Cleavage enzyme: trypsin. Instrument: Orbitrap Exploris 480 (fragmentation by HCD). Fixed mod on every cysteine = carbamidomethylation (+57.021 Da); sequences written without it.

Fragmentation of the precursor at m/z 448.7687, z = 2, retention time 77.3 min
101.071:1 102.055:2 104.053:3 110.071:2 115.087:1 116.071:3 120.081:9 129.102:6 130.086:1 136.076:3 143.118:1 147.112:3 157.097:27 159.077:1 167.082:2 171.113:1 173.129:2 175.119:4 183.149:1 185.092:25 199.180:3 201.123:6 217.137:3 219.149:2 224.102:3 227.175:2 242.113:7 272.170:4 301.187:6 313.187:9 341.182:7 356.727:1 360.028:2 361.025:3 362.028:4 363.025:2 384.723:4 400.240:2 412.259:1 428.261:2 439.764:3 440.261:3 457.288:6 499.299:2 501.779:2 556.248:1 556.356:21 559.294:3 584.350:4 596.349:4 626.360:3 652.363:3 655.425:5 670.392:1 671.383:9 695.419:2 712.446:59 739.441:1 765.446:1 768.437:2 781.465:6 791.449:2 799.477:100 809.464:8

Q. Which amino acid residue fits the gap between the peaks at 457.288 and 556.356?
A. Subtraction gives 99.068, which matches the residue mass of valine (V) (99.068).

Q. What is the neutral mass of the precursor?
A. Multiplying (m/z − 1.00728) by 2 gives a neutral mass of 895.523 Da.

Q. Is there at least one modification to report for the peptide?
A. No, nothing to report.

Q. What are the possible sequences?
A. PSGVVRPGK - near certain, 99%

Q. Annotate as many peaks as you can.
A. y8 799.48, y7 712.45, a2 157.10, b2 185.09, y5 556.36, a4 313.19, b3 242.11, b4 341.18, y1-H2O 129.10, y8-H2O 781.47, y4 457.29, y3 301.19, y6 655.43, b6 596.35, y1 147.11, b3-H2O 224.10, prec-H2O^2+ 439.76, y8^2+ 400.24, b2-H2O 167.08, y7-NH3 695.42, y7^2+ 356.73, y1-NH3 130.09

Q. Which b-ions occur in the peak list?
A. b2, b3, b4 and b6.

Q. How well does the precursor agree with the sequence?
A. Theoretical m/z = 448.7693, thus error = -1.2 ppm.

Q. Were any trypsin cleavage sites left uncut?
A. Count: 0.

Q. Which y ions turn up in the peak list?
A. y1, y3, y4, y5, y6, y7 and y8.